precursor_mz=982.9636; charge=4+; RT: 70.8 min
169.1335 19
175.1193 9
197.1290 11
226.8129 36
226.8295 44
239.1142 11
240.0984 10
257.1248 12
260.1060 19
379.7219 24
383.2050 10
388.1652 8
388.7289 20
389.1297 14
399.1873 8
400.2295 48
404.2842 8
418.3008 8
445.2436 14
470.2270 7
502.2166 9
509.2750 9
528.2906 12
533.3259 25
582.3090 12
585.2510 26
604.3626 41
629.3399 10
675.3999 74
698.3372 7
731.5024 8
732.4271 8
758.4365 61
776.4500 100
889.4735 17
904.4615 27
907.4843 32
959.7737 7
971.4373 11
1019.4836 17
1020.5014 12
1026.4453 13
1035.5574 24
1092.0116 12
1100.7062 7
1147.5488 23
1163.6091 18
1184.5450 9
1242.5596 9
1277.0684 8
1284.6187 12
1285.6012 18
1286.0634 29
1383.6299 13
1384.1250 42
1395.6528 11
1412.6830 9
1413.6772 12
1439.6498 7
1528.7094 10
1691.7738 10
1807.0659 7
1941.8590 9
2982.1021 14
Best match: [TMTpro]-LDAATMQQPVSDADIQSYYDQHQDQFTQPQR
Est. probability: 0.50
Other possibilities: [TMTpro]-LDAATMQQPVSDADLQSYYDQHQDQFTQPQR 0.50
I/L variants: identical fragment masses.
Measured neutral mass: 3927.825 Da
Annotated peaks for the first candidate: 169.1335 = internal PV-CO, 175.1193 = y1, 197.1290 = internal PV, 257.1248 = internal QQ, 260.1060 = internal MQ, 383.2050 = y3-NH3, 388.1652 = internal MQQ, 389.1297 = internal SDAD, 399.1873 = internal PVSD, 400.2295 = y3, 418.3008 = b1, 470.2270 = internal PVSDA, 528.2906 = y4, 533.3259 = b2, 585.2510 = internal PVSDAD, 604.3626 = b3, 629.3399 = y5, 675.3999 = b4, 698.3372 = y11-NH3²⁺, 758.4365 = b5-H2O, 776.4500 = b5, 889.4735 = b6-H2O, 904.4615 = y7, 907.4843 = b6, 1019.4836 = y8, 1026.4453 = y16-NH3²⁺, 1035.5574 = b7, 1147.5488 = y9, 1163.6091 = b8, 1184.5450 = y19²⁺, 1277.0684 = y21-NH3²⁺, 1284.6187 = y10, 1383.6299 = y23²⁺, 1395.6528 = y11-NH3, 1412.6830 = y11, 1413.6772 = y11 M+1

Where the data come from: Digestion of the proteins employed trypsin. MS/MS acquired on Orbitrap Fusion Lumos.